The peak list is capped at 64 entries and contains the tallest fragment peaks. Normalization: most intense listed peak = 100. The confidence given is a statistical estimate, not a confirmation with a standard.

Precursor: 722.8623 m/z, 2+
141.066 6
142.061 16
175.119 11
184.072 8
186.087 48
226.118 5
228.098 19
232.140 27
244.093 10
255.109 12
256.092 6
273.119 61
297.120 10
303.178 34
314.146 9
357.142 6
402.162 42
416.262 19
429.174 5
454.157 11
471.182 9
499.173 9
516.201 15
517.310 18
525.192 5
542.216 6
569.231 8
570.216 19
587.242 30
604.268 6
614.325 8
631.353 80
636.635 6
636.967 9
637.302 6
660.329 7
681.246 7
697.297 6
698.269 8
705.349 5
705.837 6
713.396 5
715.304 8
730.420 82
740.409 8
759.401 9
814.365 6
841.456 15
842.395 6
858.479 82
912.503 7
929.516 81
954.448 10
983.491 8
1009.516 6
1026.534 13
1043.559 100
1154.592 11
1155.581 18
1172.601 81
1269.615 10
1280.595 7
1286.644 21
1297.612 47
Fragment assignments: y1 = 175.12, y2 = 232.14, y3 = 303.18, y4 = 416.26, y5 = 517.31, y6 = 631.35, y7 = 730.42, y8 = 858.48, y9 = 929.52, y10 = 1043.56, y11 = 1172.60, y12 = 1286.64, b2 = 273.12, b3 = 402.16, b4 = 516.20, b5 = 587.24, b6 = 715.30, b7 = 814.37, y6-NH3 = 614.33, y7-NH3 = 713.40, y8-NH3 = 841.46, y10-NH3 = 1026.53, y11-H2O = 1154.59, y11-NH3 = 1155.58, y12-NH3 = 1269.62, b2-H2O = 255.11, b2-NH3 = 256.09, b4-NH3 = 499.17, b5-H2O = 569.23, b5-NH3 = 570.22, b6-H2O = 697.30, b6-NH3 = 698.27, internal NA = 186.09, internal NE = 244.09, internal NAQ = 314.15, internal NENA = 429.17
Candidates: {"(+57.02)-TNENAQVNTLAGR": "speculative, 35%"}

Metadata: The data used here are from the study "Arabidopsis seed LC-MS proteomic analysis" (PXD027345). The analysed material came from Arabidopsis thaliana. Experimental condition: strain: Columbia-0; material: germinating seeds; genotype: wild type; extract: total protein, chloroform/methanol precipitation, tryptic digest. The digestion used trypsin. Fragmentation: HCD; instrument: Q Exactive HF.